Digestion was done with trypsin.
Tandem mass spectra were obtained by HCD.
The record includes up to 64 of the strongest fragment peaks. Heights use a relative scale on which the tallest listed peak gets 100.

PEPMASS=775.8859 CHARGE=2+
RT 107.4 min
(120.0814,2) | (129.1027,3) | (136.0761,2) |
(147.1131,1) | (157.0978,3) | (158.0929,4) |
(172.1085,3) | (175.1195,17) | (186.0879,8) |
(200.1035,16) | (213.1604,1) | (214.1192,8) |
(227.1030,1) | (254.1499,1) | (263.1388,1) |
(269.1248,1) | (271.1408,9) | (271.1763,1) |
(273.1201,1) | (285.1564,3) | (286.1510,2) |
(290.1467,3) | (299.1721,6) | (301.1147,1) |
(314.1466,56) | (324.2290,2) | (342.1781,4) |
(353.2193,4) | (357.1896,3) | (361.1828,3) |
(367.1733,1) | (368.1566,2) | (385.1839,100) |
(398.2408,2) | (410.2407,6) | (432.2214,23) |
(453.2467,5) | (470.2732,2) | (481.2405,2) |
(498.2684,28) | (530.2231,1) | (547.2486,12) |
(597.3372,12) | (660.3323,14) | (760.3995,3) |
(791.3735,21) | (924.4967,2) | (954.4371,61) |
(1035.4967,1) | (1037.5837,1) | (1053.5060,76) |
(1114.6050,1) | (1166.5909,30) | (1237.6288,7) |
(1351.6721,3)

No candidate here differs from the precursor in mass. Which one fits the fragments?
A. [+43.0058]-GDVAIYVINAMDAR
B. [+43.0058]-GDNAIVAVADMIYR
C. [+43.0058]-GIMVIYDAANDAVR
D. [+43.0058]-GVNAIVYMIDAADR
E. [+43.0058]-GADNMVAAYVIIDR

[+43.0058]-GVNAIVYMIDAADR, candidate D.

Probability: 99%
Fragment matches: y1 175.12, y2 290.15, y3 361.18, y4 432.22, y5 547.25, y6 660.33, y7 791.37, y8 954.44, y9 1053.51, y10 1166.59, y11 1237.63, y12 1351.67, b2 200.10, b3 314.15, b4 385.18, b5 498.27, b6 597.34, b7 760.40, y1-NH3 158.09, y2-NH3 273.12, y5-NH3 530.22, y9-H2O 1035.50, b4-H2O 367.17, b4-NH3 368.16, b5-NH3 481.24, a2 172.11, a3 286.15, a4 357.19, a5 470.27, int NA 186.09, int IV 213.16, int VN 214.12, int VY 263.14, int VNA 285.16, int NAI 299.17, int VNAI 398.24, imm Y 136.08